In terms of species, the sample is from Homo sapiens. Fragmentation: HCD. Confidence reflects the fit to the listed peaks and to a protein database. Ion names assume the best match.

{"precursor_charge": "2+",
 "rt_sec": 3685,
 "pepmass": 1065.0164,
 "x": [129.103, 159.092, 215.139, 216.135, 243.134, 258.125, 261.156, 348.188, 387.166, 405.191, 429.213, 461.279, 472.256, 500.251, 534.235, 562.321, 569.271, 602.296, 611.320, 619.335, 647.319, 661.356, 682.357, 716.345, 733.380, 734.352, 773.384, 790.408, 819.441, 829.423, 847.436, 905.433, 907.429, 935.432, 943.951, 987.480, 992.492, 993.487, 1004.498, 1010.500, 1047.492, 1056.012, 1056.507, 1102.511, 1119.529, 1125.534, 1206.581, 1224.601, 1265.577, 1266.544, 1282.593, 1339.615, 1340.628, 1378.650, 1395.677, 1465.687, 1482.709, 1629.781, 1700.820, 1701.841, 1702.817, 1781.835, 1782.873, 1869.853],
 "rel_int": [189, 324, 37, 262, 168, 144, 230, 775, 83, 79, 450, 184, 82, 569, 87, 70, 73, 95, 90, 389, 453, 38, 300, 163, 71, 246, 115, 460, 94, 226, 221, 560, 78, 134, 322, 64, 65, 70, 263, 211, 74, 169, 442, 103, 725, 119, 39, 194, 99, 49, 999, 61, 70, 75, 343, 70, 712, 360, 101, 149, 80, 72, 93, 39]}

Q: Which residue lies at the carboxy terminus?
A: N, that is, asparagine.

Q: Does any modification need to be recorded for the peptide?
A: No modifications to list.

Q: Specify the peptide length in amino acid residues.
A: 19 residues in total.

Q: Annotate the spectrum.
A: {"261.156": "y2 +KN", "348.188": "y3 +S", "562.321": "y5 +TI", "733.380": "y7 +NG", "790.408": "y8 +G", "905.433": "y9 +D", "1004.498": "y10 +V", "1119.529": "y11 +D", "1282.593": "y12 +Y", "1395.677": "y13 +L", "1482.709": "y14 +S", "1629.781": "y15 +F", "1700.820": "y16 +A", "943.951": "y17(2+) +W", "243.134": "b2 +LE", "429.213": "b3 +W", "500.251": "b4 +A", "647.319": "b5 +F", "734.352": "b6 +S", "847.436": "b7 +L", "1010.500": "b8 +Y", "1125.534": "b9 +D", "1224.601": "b10 +V", "1339.615": "b11 +D", "1781.835": "b16", "773.384": "y8-17", "987.480": "y10-17", "1102.511": "y11-17", "1265.577": "y12-17", "1465.687": "y14-17", "1869.853": "y17-17", "935.432": "y17-17(2+)", "716.345": "b6-18", "829.423": "b7-18", "992.492": "b8-18", "1206.581": "b10-18", "215.139": "a2", "472.256": "a4", "819.441": "a7", "1056.012": "parent-18(2+)", "1056.507": "parent-17(2+)", "216.135": "int(SK)", "258.125": "int(WA)", "387.166": "int(EWA)", "405.191": "int(WAF)", "534.235": "int(EWAF)", "159.092": "imm. W", "993.487": "b8-18 M+1", "1340.628": "b11 M+1"}

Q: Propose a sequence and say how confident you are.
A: LEWAFSLYDVDGNGTISKN
How sure: 99%
Alternative assignments: none in contention

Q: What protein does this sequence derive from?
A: Recoverin (RCVRN, P35243), residues 102 to 120.

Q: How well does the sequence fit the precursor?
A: Compared with the calculated m/z (1065.0129), the error amounts to +3.3 ppm.